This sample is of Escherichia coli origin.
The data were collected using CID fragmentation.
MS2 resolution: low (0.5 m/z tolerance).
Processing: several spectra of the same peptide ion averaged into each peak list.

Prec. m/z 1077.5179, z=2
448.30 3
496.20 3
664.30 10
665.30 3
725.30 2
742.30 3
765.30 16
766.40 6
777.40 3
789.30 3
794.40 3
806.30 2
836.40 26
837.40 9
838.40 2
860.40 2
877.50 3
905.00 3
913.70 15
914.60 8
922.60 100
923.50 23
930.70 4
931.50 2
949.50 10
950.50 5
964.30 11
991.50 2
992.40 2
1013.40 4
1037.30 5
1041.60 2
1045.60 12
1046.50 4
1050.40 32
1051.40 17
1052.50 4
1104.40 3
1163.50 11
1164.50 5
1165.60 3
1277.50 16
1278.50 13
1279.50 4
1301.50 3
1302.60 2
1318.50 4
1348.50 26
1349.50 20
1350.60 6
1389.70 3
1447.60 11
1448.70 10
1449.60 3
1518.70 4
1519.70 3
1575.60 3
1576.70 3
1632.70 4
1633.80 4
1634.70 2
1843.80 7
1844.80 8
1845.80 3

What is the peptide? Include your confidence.
1. YM(ox)PNGGAVANITLATSESWR | secure, 99%

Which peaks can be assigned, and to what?
y(3) (448.30) | y(5) (664.30) | y(5) isotope (665.30) | y(6) (765.30) | y(6) isotope (766.40) | b(8)-NH3 (789.30) | b(8) (806.30) | y(7) (836.40) | y(7) isotope (837.40) | b(9)-NH3 (860.40) | y(18)++ (922.60) | y(8) (949.50) | y(8) isotope (950.50) | b(10) (991.50) | y(9) (1050.40) | y(9) isotope (1051.40) | b(11) (1104.40) | y(10) (1163.50) | y(10) isotope (1164.50) | y(11) (1277.50) | y(11) isotope (1278.50) | b(13)-NH3 (1301.50) | b(13)-NH3 isotope (1302.60) | b(13) (1318.50) | y(12) (1348.50) | y(12) isotope (1349.50) | b(14) (1389.70) | y(13) (1447.60) | y(13) isotope (1448.70) | y(14) (1518.70) | y(14) isotope (1519.70) | y(15) (1575.60) | y(15) isotope (1576.70) | y(16) (1632.70) | y(16) isotope (1633.80) | y(18) (1843.80) | y(18) isotope (1844.80)

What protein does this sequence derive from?
Single-stranded DNA-binding protein (ssb, P0AGE0), residues 23 to 42.

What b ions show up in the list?
b8, b10, b11, b13 and b14.

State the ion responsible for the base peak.
The ion y(18)++ gives the peak at m/z 922.60; it corresponds to the last 18 residues (PNGGAVANITLATSESWR), charge 2+.